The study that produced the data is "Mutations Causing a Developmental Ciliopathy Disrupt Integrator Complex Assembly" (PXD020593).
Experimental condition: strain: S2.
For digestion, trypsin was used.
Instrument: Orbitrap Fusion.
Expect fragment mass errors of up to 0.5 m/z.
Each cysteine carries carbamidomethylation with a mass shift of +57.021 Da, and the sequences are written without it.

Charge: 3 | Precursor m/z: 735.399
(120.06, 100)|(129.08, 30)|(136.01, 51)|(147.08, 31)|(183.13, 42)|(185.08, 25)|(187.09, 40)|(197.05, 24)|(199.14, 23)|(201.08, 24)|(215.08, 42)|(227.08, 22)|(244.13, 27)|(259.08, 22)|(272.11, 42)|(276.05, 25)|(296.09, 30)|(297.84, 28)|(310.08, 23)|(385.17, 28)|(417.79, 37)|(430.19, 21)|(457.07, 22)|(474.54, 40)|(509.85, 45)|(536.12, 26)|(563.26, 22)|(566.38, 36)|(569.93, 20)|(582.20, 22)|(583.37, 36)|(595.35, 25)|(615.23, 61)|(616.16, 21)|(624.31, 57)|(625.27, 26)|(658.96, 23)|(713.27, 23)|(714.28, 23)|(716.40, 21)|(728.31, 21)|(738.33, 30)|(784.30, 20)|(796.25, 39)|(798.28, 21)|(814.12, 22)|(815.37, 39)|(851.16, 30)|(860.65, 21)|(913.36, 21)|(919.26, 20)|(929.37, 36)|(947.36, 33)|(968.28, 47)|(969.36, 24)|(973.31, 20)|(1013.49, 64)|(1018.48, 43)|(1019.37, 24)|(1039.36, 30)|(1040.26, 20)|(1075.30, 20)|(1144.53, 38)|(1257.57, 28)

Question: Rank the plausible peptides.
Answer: RAGPLELPLAFAATFIEMEK (prob. 99%)

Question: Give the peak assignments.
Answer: 120.06 is F immonium | 129.08 is a1 or y1-18 | 147.08 is y1 | 259.08 is y2-17 | 276.05 is y2 | 417.79 is b8(2+) | 474.54 is b9(2+) | 509.85 is b10(2+) | 536.12 is y4 | 583.37 is b11(2+) | 624.31 is b6 | 625.27 is b6 isotope | 796.25 is y6 | 929.37 is b9-18 | 947.36 is b9 | 968.28 is y8 | 969.36 is y8 isotope | 1018.48 is b10 | 1019.37 is b10 isotope | 1039.36 is y9 | 1040.26 is y9 isotope | 1257.57 is y11

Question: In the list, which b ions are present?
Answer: b6, b8, b9, b10 and b11.